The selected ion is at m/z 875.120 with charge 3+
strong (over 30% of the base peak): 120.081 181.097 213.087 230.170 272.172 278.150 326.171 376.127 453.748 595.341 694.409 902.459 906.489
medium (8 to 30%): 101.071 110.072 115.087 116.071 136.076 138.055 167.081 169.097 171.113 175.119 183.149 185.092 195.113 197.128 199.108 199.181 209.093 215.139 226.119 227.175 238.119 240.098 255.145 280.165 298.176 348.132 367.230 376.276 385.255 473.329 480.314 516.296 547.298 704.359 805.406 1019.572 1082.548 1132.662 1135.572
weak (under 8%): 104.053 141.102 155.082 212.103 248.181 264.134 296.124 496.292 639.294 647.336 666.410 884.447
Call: [TMT6plex]-HLDVPDIIITPPT[Phospho]PTGMMLPR, 0.80 / [TMT6plex]-HLDVPDIIIT[Phospho]PPTPTGMMLPR, 0.20
Too few site-determining ions to place the modification firmly.
Explained peaks under the best match:
mz,ion
213.087,int. PD
694.409,b4
595.341,b3
902.459,y8
376.127,int. PPT[Phospho]
906.489,b6
272.172,y2
326.171,int. PDI
230.170,cleaved tag
453.748,b6++
181.097,int. TP-H2O
298.176,b3++
1019.572,b7
215.139,int. IT
704.359,y6
175.119,y1
367.230,b1
199.181,int. II-CO
255.145,y2-NH3
171.113,int. TP-CO
195.113,int. PP
385.255,y3
199.108,int. TP
516.296,y4
1082.548,y10-H3PO4
1132.662,b8
480.314,b2
185.092,int. PD-CO
110.072,H immonium
805.406,y7
227.175,int. II
197.128,int. VP
104.053,M immonium
666.410,a4
647.336,y5
884.447,y8-H2O
639.294,y11++

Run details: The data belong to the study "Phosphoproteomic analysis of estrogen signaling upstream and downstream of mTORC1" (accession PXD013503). The sample derives from Homo sapiens. Sample conditions: strain: MCF-7; material: cells; mixed conditions: estrogen; estrogen plus rapamycin. The peptides were measured on Q Exactive.